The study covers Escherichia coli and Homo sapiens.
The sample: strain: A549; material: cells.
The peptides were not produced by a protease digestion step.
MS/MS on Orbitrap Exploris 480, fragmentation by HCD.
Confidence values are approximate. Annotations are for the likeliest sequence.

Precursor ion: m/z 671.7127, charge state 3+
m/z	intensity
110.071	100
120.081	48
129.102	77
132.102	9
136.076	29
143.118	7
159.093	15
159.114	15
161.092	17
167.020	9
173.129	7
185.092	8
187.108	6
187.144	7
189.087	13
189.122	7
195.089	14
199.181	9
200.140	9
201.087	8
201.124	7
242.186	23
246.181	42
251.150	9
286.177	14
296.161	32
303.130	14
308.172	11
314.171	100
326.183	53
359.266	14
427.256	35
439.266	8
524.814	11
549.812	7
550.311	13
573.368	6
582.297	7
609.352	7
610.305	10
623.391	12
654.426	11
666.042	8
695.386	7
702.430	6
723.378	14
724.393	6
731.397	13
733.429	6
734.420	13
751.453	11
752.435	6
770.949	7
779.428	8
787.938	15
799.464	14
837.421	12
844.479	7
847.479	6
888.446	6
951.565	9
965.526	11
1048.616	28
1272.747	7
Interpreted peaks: {"y1": 132.102, "y2": 189.122, "y3": 326.183, "y4": 439.266, "y6": 623.391, "y7": 751.453, "y9": 951.565, "y10": 1048.616, "y10(2+)": 524.814, "y13(2+)": 702.430, "y14(2+)": 770.949, "y15(2+)": 799.464, "b2": 189.087, "b3": 303.130, "b7": 723.378, "b8": 837.421, "b9": 965.526, "b14(2+)": 731.397, "b15(2+)": 787.938, "b16(2+)": 844.479, "y3-18": 308.172, "y7-17": 734.420, "y12-18": 1272.747, "b15-17(2+)": 779.428, "a2": 161.092, "a7": 695.386, "precursor-17(3+)": 666.042, "int. SI-28": 173.129, "int. PS": 185.092, "int. GH": 195.089, "int. SI": 201.124, "int. HL": 251.150, "Imm-H": 110.071}
Peptide call: TSNLGHLNKPSIQALIHGL 99%
Modified residues: none | Share of listed intensity explained: 45% | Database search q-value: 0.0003 | Source protein: 26S proteasome non-ATPase regulatory subunit 14 (PSMD14, O00487) | Organism: Homo sapiens | Stretches of unproven order: T1-S2, S11-I12